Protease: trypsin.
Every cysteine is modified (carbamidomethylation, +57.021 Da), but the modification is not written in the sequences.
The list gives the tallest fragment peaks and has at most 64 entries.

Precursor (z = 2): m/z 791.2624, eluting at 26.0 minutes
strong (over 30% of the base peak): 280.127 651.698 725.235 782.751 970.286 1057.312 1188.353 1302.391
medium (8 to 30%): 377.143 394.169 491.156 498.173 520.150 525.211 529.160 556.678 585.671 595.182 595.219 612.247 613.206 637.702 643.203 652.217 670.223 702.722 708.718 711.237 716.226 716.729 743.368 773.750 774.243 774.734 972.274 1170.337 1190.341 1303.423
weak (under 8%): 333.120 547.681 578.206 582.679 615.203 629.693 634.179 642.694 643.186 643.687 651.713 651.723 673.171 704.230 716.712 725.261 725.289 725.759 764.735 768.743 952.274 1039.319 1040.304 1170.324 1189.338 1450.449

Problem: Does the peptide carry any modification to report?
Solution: Yes, the peptide carries phosphorylation on Y9.

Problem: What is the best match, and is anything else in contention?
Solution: GGHMDDGGY(+79.97)SMNFN
How sure: 99%

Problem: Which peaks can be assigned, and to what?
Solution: 280.127: y2 | 394.169: y3 | 525.211: y4 | 612.247: y5 | 498.173: b5 | 613.206: b6 | 670.223: b7 | 970.286: b9 | 1057.312: b10 | 529.160: b10 2+ | 1188.353: b11 | 1302.391: b12 | 651.698: b12 2+ | 725.235: b13 2+ | 377.143: y3-NH3 | 595.219: y5-NH3 | 1450.449: y12-NH3 | 595.182: b6-H2O | 652.217: b7-H2O | 952.274: b9-H2O | 520.150: b10-H2O 2+ | 1170.337: b11-H2O | 585.671: b11-H2O 2+ | 642.694: b12-H2O 2+ | 643.186: b12-NH3 2+ | 716.226: b13-H2O 2+ | 716.712: b13-NH3 2+ | 782.751: parent-NH3 2+ | 333.120: int SMN | 643.687: b12-NH3 2+ isotope | 716.729: b13-H2O 2+ isotope